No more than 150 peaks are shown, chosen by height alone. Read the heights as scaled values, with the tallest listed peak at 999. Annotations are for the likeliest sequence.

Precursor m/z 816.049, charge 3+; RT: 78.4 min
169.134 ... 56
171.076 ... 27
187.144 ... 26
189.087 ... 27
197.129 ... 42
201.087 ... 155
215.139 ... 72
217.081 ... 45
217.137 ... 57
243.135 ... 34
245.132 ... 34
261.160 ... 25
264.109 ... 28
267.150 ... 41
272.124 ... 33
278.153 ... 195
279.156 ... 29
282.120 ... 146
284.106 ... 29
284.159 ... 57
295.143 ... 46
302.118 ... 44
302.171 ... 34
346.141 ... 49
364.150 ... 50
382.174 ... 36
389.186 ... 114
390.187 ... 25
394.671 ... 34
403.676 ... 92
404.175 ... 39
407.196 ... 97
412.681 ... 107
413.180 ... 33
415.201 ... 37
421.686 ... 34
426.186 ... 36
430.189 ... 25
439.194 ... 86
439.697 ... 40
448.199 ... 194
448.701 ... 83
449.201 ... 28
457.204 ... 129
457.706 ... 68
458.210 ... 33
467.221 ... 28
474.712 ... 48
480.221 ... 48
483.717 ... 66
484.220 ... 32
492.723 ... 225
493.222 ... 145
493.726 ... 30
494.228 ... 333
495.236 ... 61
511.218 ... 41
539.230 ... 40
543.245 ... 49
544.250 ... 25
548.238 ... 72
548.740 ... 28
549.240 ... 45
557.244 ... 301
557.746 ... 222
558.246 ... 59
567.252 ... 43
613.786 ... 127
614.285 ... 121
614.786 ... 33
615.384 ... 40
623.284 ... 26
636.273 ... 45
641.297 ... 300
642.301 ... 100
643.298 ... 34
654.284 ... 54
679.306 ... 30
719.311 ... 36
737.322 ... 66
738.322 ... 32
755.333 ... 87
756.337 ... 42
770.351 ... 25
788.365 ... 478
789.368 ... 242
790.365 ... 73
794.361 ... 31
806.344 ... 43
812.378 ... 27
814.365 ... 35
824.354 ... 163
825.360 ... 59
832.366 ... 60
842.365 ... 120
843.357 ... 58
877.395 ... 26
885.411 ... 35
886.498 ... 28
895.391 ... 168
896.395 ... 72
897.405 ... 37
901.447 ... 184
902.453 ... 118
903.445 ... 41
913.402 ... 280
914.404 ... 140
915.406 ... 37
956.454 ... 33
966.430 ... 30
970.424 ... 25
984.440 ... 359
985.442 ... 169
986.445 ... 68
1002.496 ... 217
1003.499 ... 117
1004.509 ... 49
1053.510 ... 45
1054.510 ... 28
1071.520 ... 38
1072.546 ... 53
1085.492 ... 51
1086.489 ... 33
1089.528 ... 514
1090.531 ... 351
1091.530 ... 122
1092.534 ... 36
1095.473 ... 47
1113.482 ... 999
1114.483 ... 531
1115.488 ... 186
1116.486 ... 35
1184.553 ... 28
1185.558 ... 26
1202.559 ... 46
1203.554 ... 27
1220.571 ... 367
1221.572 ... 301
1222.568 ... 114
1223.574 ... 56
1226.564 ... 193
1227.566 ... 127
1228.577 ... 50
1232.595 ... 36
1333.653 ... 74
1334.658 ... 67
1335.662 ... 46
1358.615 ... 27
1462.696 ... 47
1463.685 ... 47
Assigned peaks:
  278.153 y2
  407.196 y3
  494.228 y4
  641.297 y5
  788.365 y6
  901.447 y7
  1002.496 y8
  1089.528 y9
  1220.571 y10
  1333.653 y11
  1462.696 y12
  282.120 b3
  480.221 b5
  567.252 b6
  654.284 b7
  755.333 b8
  842.365 b9
  421.686 b9 2+
  913.402 b10
  457.204 b10 2+
  984.440 b11
  492.723 b11 2+
  1113.482 b12
  557.244 b12 2+
  1226.564 b13
  613.786 b13 2+
  679.306 b14 2+
  389.186 y3-H2O
  623.284 y5-H2O
  770.351 y6-H2O
  1071.520 y9-H2O
  1202.559 y10-H2O
  264.109 b3-H2O
  636.273 b7-H2O
  737.322 b8-H2O
  824.354 b9-H2O
  412.681 b9-H2O 2+
  895.391 b10-H2O
  448.199 b10-H2O 2+
  966.430 b11-H2O
  483.717 b11-H2O 2+
  1095.473 b12-H2O
  548.238 b12-H2O 2+
  814.365 a9
  885.411 a10
  1085.492 a12
  1223.574 precursor 2+
  171.076 internal TS-H2O
  187.144 internal TL-CO
  189.087 internal TS
  197.129 internal TL-H2O
  201.087 internal AE
  215.139 internal TL
  217.081 internal SE
  217.137 internal IM-CO
  243.135 internal EI
  245.132 internal IM
  261.160 internal LF
  267.150 internal FF-CO
  272.124 internal AAE
  284.159 internal STL-H2O
  295.143 internal FF
  302.171 internal STL
  346.141 internal FSE-H2O
  364.150 internal FSE
  382.174 internal FFS
  511.218 internal FFSE
  279.156 y2 M+1
  390.187 y3-H2O M+1
  413.180 b9-H2O 2+ M+1
  448.701 b10-H2O 2+ M+1
  449.201 b10-H2O 2+ M+2
  457.706 b10 2+ M+1
  458.210 b10 2+ M+2
  484.220 b11-H2O 2+ M+1
  493.222 b11 2+ M+1
  493.726 b11 2+ M+2
  495.236 y4 M+1
  548.740 b12-H2O 2+ M+1
  557.746 b12 2+ M+1
  558.246 b12 2+ M+2
  614.285 b13 2+ M+1
  614.786 b13 2+ M+2
  642.301 y5 M+1
  738.322 b8-H2O M+1
  756.337 b8 M+1
  789.368 y6 M+1
  790.365 y6 M+2
  825.360 b9-H2O M+1
  896.395 b10-H2O M+1
  897.405 b10-H2O M+2
  902.453 y7 M+1
  914.404 b10 M+1
  915.406 b10 M+2
  985.442 b11 M+1
  986.445 b11 M+2
  1003.499 y8 M+1
  1004.509 y8 M+2
  1086.489 a12 M+1
  1090.531 y9 M+1
  1091.530 y9 M+2
  1092.534 y9 M+3
  1114.483 b12 M+1
  1115.488 b12 M+2
  1116.486 b12 M+3
  1203.554 y10-H2O M+1
  1221.572 y10 M+1
  1222.568 y10 M+2
  1227.566 b13 M+1
  1228.577 b13 M+2
  1334.658 y11 M+1
  1335.662 y11 M+2
First choice: SGHPTSSTSAAEIMSTLFFSEMK (almost certain)
Chemical formula: C105H164N26O37S2
Theoretical neutral mass: 2445.1192 Da
Share of listed intensity explained: 89%
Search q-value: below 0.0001
Observed mass: 2445.125 Da

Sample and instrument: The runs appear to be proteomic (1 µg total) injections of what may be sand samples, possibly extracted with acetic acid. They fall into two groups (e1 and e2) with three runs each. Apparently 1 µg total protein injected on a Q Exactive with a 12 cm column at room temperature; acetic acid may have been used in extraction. The protease here was trypsin. Precursor fragmentation: HCD.